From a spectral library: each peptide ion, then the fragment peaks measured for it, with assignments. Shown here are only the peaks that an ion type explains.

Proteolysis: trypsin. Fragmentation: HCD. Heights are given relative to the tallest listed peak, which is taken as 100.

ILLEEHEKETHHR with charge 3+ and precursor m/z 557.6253
Masse 158.092 Int. 9.2 y(1)-NH3
Masse 175.119 Int. 55.0 y(1)
Masse 199.181 Int. 100.0 a(2)
Masse 215.139 Int. 15.1 internal LE-CO
Masse 221.104 Int. 12.7 internal TH-H2O
Masse 227.176 Int. 41.2 b(2)
Masse 239.114 Int. 14.5 internal TH
Masse 243.134 Int. 10.7 internal LE
Masse 249.098 Int. 15.2 internal EH-H2O
Masse 259.095 Int. 6.8 internal EE
Masse 267.108 Int. 36.9 internal EH
Masse 312.179 Int. 14.7 y(2)
Masse 368.156 Int. 5.5 internal ETH
Masse 378.141 Int. 12.0 internal EEH-H2O
Masse 396.154 Int. 12.9 internal EEH
Masse 449.236 Int. 12.2 y(3)
Masse 468.737 Int. 8.7 y(7)^2+
Masse 537.268 Int. 26.0 y(8)^2+
Masse 550.286 Int. 24.0 y(4)
Masse 592.778 Int. 11.8 y(9)-H2O^2+
Masse 601.787 Int. 11.4 y(9)^2+
Masse 657.302 Int. 6.9 y(10)-H2O^2+
Masse 666.308 Int. 11.0 y(10)^2+
Masse 679.325 Int. 26.6 y(5)
Masse 722.852 Int. 18.8 y(11)^2+
Masse 723.353 Int. 23.8 y(11)^2+ M+1
Masse 779.401 Int. 7.8 y(12)^2+
Masse 807.423 Int. 35.5 y(6)
Masse 936.467 Int. 31.9 y(7)
Masse 1073.527 Int. 15.9 y(8)
Match confidence: high